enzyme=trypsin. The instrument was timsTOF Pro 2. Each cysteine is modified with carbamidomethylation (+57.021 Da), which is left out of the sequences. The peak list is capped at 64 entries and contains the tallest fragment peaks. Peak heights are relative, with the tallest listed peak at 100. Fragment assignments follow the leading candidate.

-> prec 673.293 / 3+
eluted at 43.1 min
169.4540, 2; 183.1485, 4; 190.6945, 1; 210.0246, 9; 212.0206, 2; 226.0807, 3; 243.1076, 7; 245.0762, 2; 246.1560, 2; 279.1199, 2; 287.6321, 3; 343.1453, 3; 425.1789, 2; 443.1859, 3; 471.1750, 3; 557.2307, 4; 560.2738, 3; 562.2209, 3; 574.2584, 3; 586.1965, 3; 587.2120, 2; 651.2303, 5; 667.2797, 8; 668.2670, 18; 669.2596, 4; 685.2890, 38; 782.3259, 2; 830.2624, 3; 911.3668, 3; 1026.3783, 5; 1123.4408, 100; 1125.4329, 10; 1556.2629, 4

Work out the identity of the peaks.
782.3259 y6; 911.3668 y7; 1026.3783 y8; 1123.4408 y9; 562.2209 y9 2+; 243.1076 b2; 443.1859 b4; 557.2307 b5; 685.2890 b6; 226.0807 b2-NH3; 425.1789 b4-H2O; 668.2670 b6-NH3; 667.2797 prec-H2O 3+; 245.0762 internal DE; 471.1750 internal PDEE; 586.1965 internal PDEED

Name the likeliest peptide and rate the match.
QNAENQPLPDEEDDEFK 99%

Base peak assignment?
What appears at m/z 1123.4408 is y9, namely the last 9 residues (PDEEDDEFK), charge 1+.

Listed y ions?
y6, y7, y8 and y9.